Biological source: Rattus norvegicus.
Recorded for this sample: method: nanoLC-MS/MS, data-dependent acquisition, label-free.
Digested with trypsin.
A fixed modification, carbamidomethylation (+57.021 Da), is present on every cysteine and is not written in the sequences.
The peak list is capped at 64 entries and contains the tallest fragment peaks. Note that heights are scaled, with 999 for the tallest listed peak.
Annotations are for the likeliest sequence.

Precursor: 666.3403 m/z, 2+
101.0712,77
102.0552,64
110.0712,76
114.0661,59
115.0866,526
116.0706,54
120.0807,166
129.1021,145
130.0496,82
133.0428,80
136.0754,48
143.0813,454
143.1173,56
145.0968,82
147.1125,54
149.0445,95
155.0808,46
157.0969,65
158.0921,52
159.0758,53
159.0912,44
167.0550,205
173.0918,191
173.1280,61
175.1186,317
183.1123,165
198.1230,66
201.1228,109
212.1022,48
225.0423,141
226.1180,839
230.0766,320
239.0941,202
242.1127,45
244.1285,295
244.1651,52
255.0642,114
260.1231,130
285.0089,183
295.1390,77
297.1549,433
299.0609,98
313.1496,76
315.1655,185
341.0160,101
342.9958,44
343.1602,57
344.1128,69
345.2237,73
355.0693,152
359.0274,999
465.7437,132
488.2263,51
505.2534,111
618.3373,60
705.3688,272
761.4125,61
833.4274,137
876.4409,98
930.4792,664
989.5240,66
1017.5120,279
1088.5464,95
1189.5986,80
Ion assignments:
ion	m/z
y1 +R	175.1186
y3 +GL	345.2237
y4 +C	505.2534
y5 +L	618.3373
y6 +S	705.3688
y7 +Q	833.4274
y8 +P	930.4792
y8^2+	465.7437
y9 +S	1017.5120
y10 +A	1088.5464
y11 +T	1189.5986
b1 +[+43.0058]-V	143.0813
b2 +T	244.1285
b3 +A	315.1655
y1-NH3	158.0921
y4-NH3	488.2263
b2-H2O	226.1180
b3-H2O	297.1549
a1	115.0866
int(TA-CO)	145.0968
int(TA-H2O)	155.0808
int(AS)	159.0758
int(TA)	173.0918
int(SL-CO)	173.1280
int(SL-H2O)	183.1123
int(SL)	201.1228
int(TAS-H2O)	242.1127
int(TAS)	260.1231
int(SPQ-H2O)	295.1390
int(SPQ)	313.1496
imm(Q)	101.0712
imm(C(cam))	133.0428
Peptide candidates: {"[+43.0058]-VTASPQSLCGLR": 0.90}
Chemical formula: C54H94N18O19S
Share of listed intensity explained: 60%
Cleavages seen: 10 of 11
Observed mass: 1330.666 Da